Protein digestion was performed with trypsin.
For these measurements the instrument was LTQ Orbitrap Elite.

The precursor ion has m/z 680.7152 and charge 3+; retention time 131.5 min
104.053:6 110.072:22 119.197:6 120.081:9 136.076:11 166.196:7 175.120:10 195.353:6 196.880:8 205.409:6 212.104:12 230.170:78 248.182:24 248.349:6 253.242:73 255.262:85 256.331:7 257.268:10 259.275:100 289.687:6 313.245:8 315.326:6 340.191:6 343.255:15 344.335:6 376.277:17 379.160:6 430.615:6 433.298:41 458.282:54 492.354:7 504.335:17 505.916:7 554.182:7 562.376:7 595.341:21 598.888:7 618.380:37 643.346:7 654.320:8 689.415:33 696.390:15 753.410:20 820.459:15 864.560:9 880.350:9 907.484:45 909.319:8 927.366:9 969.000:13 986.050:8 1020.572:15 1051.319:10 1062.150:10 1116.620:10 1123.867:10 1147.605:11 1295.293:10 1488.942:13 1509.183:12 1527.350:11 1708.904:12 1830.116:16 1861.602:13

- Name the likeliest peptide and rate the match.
  [+229.1629]-LN[+0.9840]HTGPGILSMANAGK[+229.1629]
How sure: 0.99

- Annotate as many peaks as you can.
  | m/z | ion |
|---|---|
| 376.277 | y1+ |
| 433.298 | y2+ |
| 504.335 | y3+ |
| 618.380 | y4+ |
| 689.415 | y5+ |
| 820.459 | y6+ |
| 343.255 | b1+ |
| 458.282 | b2+ |
| 595.341 | b3+ |
| 696.390 | b4+ |
| 753.410 | b5+ |
| 907.484 | b7+ |
| 1020.572 | b8+ |
| 1116.620 | b9-NH3+ |
| 212.104 | int. GPG |
| 104.053 | M immonium |
| 110.072 | H immonium |
| 230.170 | intact tag |